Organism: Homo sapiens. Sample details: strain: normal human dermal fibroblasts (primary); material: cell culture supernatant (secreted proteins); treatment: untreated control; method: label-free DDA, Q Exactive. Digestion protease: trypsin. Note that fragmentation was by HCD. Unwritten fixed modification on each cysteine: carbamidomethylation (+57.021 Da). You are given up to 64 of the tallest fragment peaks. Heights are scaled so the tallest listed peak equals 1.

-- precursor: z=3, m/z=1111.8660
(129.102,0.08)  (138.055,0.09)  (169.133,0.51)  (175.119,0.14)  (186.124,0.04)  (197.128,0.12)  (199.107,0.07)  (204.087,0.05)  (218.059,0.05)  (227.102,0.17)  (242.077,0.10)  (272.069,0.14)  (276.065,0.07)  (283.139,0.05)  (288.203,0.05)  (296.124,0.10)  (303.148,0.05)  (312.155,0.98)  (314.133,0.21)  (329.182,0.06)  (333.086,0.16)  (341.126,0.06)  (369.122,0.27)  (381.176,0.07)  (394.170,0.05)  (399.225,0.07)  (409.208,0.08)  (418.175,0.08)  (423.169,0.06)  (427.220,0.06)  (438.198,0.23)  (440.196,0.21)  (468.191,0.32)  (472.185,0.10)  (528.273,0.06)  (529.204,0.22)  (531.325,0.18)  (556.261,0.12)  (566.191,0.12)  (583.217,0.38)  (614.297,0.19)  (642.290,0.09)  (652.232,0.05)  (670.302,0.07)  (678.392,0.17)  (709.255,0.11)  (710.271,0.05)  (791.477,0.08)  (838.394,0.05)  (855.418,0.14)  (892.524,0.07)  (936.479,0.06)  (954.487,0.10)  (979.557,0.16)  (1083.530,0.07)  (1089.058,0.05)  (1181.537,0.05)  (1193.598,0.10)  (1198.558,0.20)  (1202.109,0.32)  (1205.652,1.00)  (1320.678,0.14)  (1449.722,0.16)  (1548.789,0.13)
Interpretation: CQPVDCGIPESIENGKVEDPESTLFGSVIR via the M+1 peak, probability 90%
PTMs: only the fixed ones
Share of listed intensity explained: 73%
Bonds covered: 13 of 29
Species: Homo sapiens
Precursor neutral mass: 3332.576 Da (M+1 peak)
Annotation:
ion	m/z
y11	1205.652
internal PVD	312.155
internal PV-CO	169.133
b5-NH3	583.217
b4-NH3	468.191
y22++	1202.109
b3-NH3	369.122
internal PVDCG	529.204
internal PES	314.133
y5	531.325
y6	678.392
internal PE	227.102
y9	979.557
internal DCG	333.086
y13	1449.722
y1	175.119
y12	1320.678
b2-NH3	272.069
y14	1548.789
internal PESIE	556.261
internal PV	197.128
internal PVDC	472.185
internal PES-H2O	296.124
y22-NH3++	1193.598
internal PVDCGI	642.290
y7	791.477
y8	892.524
internal PE-CO	199.107
internal DC	276.065
internal PESIEN	670.302
internal IPES	427.220
y20++	1089.058
y2	288.203
internal CG	218.059
internal GK	186.124